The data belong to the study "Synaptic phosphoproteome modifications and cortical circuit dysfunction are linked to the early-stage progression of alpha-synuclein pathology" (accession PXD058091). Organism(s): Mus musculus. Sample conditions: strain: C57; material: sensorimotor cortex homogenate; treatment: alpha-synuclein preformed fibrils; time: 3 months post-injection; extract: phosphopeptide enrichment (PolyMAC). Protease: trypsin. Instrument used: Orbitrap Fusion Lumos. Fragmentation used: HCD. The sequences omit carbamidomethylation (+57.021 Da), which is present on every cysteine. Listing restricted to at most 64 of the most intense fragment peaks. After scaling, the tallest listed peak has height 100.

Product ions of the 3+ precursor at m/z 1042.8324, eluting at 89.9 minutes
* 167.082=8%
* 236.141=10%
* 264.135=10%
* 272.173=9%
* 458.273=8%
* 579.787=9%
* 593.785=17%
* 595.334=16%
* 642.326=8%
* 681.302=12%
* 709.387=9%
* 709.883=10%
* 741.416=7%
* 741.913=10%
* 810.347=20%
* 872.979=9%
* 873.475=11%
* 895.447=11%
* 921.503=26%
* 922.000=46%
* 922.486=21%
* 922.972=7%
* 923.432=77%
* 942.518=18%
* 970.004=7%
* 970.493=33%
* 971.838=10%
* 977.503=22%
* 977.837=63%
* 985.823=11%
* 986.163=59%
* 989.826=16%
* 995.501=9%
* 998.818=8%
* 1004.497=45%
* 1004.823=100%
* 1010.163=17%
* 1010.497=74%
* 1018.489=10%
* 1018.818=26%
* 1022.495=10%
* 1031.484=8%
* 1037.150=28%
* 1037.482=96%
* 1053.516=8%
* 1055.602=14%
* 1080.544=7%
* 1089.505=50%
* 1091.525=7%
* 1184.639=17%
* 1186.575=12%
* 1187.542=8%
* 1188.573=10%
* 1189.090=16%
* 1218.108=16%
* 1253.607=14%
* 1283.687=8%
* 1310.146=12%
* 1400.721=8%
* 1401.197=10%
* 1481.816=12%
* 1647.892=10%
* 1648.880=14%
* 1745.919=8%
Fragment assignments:
1037.482  p-NH3+++ 13C
923.432  b7
1089.505  b9-H3PO4
922.000  y17-H3PO4++ 13C
970.493  y17++
1037.150  p-NH3+++
921.503  y17-H3PO4++
810.347  b6
942.518  y8
1010.163  p-H3PO4+++
593.785  b10-H3PO4++
1184.639  y10
595.334  y5
1055.602  y9
681.302  b5
1481.816  y13
873.475  y16-H3PO4++ 13C
1647.892  y15-H3PO4
741.913  y13++ 13C
272.173  y2
872.979  y16-H3PO4++
458.273  y4
1053.516  y19-H3PO4++
741.416  y13++
Call: FRDFDELPS(+79.97)PPPS(+79.97)PTVEISFLHSVPR
Assignment confidence: fairly confident
Modifications: phosphorylation on S9 and phosphorylation on S13; Protein match: G-protein coupled receptor 165 (Gpr165, Q3V3A3); Position in protein: 429-454; Precursor neutral mass: 3125.475 Da